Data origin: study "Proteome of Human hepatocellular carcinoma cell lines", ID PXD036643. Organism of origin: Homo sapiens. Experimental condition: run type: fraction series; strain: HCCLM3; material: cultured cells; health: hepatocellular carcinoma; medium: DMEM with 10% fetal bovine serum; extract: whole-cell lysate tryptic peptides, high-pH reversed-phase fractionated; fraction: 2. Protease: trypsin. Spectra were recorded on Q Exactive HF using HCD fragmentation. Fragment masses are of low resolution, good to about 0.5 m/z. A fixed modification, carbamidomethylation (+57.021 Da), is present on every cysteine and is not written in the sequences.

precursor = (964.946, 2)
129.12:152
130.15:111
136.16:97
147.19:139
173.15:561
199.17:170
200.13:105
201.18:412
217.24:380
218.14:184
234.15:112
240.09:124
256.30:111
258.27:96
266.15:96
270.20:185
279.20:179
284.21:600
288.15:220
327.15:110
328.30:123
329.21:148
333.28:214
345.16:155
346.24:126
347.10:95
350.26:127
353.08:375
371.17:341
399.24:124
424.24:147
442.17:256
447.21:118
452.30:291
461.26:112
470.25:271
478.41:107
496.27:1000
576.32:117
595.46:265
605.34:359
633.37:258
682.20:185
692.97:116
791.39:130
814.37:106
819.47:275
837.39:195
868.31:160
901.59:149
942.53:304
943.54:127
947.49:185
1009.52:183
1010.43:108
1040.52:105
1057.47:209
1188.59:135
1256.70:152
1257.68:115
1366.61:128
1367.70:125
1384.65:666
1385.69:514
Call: SLSEQPVMDTATATEQAK with a sodium ion in place of a proton (+21.982 Da); the site is not settled (prob. 0.90)
Protein: Negative elongation factor E (NELFE, P18615) | Species: Homo sapiens | Observed mass: 1927.877 Da
Assigned peaks: y1-H2O = 129.12, y1 = 147.19, a2 = 173.15, b2 = 201.18, y2 = 218.14, b3-H2O = 270.20, b3 = 288.15, y3-NH3 = 329.21, y3 = 346.24, b4-H2O = 399.24, y5 = 576.32, y13^2+ = 692.97, y8 = 819.47, b9 = 1009.52, b9 isotope = 1010.43, y10 = 1057.47, y11 = 1188.59, y13-H2O = 1366.61, y13-H2O isotope = 1367.70, y13 = 1384.65, y13 isotope = 1385.69